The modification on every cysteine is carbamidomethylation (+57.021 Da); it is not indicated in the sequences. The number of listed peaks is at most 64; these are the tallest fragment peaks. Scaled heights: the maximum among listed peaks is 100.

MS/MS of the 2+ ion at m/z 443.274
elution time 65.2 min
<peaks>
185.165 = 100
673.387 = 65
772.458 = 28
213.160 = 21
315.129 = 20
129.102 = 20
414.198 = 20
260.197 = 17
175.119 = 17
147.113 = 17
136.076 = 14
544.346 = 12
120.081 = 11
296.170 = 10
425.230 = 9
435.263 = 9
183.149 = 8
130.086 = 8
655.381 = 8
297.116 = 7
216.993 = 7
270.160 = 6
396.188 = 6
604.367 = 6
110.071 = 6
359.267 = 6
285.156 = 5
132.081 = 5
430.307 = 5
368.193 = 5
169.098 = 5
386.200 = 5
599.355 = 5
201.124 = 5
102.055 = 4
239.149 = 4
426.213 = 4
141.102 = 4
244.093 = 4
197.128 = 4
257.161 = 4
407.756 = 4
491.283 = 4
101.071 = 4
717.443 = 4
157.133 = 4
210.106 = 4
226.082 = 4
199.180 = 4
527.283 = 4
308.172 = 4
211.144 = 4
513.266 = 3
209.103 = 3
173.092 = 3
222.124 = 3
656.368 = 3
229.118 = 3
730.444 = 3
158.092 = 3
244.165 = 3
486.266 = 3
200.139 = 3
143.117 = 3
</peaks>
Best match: LVENAVLK
How sure: near certain
Modified residues: none
Molecular formula: C40H72N10O12
Backbone bonds with an ion: 7 of 7
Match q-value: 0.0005
Organism: Homo sapiens
Measured neutral mass: 884.533 Da
Residues whose order the peaks leave open: none
Peak annotations: {"Imm-E": 102.055, "y1-H2O": 129.102, "y1-NH3": 130.086, "y1": 147.113, "a2": 185.165, "int. VE-CO": 201.124, "b2": 213.160, "int. EN-H2O": 226.082, "int. VE": 229.118, "int. EN": 244.093, "y2": 260.197, "int. NAV": 285.156, "int. ENA": 315.129, "y3": 359.267, "int. VENA": 414.198, "y4": 430.307, "b5": 527.283, "y5": 544.346, "y6-H2O": 655.381, "y6-NH3": 656.368, "y6": 673.387, "y7": 772.458}

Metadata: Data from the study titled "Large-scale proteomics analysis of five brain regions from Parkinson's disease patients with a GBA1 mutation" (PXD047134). The sample was prepared from Homo sapiens. Recorded for this sample: material: brain tissue; clinical group: control. enzyme=trypsin. Which instrument and fragmentation? Q Exactive HF and HCD.